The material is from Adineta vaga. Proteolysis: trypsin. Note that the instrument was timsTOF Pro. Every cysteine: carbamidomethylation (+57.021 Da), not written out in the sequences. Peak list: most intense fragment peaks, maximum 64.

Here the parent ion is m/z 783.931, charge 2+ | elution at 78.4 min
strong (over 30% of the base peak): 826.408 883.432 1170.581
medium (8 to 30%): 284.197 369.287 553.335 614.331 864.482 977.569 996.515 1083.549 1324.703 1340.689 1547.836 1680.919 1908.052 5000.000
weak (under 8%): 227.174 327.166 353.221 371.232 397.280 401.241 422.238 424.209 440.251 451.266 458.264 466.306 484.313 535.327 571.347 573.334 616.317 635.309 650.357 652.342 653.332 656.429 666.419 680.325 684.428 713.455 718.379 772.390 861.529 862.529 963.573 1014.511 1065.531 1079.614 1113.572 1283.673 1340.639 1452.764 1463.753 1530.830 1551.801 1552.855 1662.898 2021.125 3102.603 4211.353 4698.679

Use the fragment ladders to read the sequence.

For precursor m/z 783.931 and charge 2+: neutral mass 1565.847 Da.

y series, C-terminal residue first, counted from water plus a proton (19.018):
y? 451.266: +432.248 = residues not identified by this step
y? 614.331: +163.065 = Y
y? 826.408: +212.077 = a gap that could be D + P
y? 883.432: +57.024 = G
y? 996.515: +113.083 = L/I
y? 1083.549: +87.034 = S
y? 1170.581: +87.032 = S
y? 1283.673: +113.092 = L/I
y? 1340.689: +57.016 = G
Mass difference, last y ion to MH+: 226.17 = perhaps L/I + L/I

b series (read from the N-terminus; start 1.007, a proton):
b2 227.174: +226.167 = perhaps L/I + L/I
b3 284.197: +57.023 = G
b4 397.280: +113.083 = L/I
b5 484.313: +87.033 = S
b6 571.347: +87.034 = S
b7 684.428: +113.081 = L/I

Putting the steps together: <gap 226.167>GLSSLG<gap 212.077>Y<gap 432.248>. This is not a full sequence. L = Leu or Ile.

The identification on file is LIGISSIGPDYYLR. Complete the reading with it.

The gap of 226.167 is LI, calculated 226.168.
The gap of 212.077 is PD, calculated 212.080.
The gap of 432.248 is YLR, calculated 432.249.
Calculated mass 1565.845 Da; observed 1565.847 Da.

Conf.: secure, 99%
Ion assignments: 451.266: y3, 614.331: y4, 826.408: y6, 883.432: y7, 996.515: y8, 1083.549: y9, 1170.581: y10, 1283.673: y11, 1340.689: y12, 227.174: b2, 284.197: b3, 397.280: b4, 484.313: b5, 571.347: b6, 684.428: b7, 1065.531: y9-H2O, 718.379: y13-H2O++, 466.306: b5-H2O, 553.335: b6-H2O, 666.419: b7-H2O, 369.287: a4, 371.232: int IGIS, 401.241: int ISSI